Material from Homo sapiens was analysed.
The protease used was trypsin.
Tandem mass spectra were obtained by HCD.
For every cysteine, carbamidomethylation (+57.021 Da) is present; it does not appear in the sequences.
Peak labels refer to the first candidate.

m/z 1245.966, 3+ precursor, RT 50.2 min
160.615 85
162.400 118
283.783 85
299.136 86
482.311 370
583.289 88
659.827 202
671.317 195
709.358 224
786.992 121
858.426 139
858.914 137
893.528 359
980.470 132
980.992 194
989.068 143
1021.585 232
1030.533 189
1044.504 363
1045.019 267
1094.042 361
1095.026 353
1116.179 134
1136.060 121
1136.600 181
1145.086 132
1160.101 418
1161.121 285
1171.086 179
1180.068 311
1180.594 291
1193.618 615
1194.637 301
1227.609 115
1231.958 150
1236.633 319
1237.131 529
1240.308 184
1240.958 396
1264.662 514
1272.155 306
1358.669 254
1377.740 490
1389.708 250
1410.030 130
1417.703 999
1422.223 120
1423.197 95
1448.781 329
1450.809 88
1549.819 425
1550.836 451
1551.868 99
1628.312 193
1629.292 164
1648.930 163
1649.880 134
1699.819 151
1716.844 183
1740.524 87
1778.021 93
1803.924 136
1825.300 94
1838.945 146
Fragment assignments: 299.136 internal-PNS, 482.311 y4, 659.827 b11^2, 671.317 internal-PNSPFQ, 709.358 b12^2, 858.426 b15^2, 893.528 y8, 980.470 b17^2, 1021.585 y9, 1044.504 b18^2, 1094.042 b19^2, 1136.060 b20-NH3^2, 1136.600 y10, 1160.101 y22^2, 1171.086 b21-H2O^2, 1180.068 b21^2, 1193.618 y11, 1227.609 b22-H2O^2, 1236.633 b22^2, 1237.131 b22^2 iso1, 1240.308 precursor-NH3^3, 1264.662 y12, 1272.155 b23^2, 1377.740 y13, 1389.708 a12, 1417.703 b12, 1422.223 b26^2, 1448.781 y14, 1549.819 y15, 1648.930 y16
Possible peptides:
* YVICVRFGGEHVPNSPFQVTALAGDQPSVQPPLR (0.90)
Elemental formula: C168H259N47O48S; Monoisotopic mass: 3734.8991 Da; Backbone bonds with an ion: 14 of 33; From protein: Filamin-A (FLNA, P21333); Protein positions: 1720-1753; Precursor neutral mass: 3734.876 Da; Order not shown by the fragments: Y1-H11, P13-S15, P16-F17, P27-Q30, P31-R34